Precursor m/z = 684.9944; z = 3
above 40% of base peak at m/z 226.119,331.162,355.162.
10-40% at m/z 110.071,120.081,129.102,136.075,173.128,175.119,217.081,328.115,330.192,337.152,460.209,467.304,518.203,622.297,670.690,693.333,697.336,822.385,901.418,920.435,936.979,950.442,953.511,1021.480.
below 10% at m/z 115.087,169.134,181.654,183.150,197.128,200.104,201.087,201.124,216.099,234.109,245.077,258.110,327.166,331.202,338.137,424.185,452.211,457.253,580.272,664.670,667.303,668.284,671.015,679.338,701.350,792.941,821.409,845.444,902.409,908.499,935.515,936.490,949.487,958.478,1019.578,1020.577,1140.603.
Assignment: AEMKTDAATLAQEAGNFER - high
Monoisotopic mass: 2051.9582 Da; Mass error: +1.5 ppm; Matched intensity: 28%; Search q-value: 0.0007; Neutral mass: 2051.961 Da; Stretches of unproven order: A1-E2, M3-T9, G15-N16, F17-E18
Fragment assignments:
mz,ion
175.12,y1
226.12,y3 2+
622.30,y5
693.33,y6
822.39,y7
950.44,y8
1021.48,y9
201.09,b2
460.21,b9 2+
901.42,b9-H2O
258.11,int(DAA)
120.08,imm F

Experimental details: The biological material was derived from Mycobacterium tuberculosis H37Rv. The proteins had been digested by trypsin. What were the spectra measured on? Orbitrap Eclipse.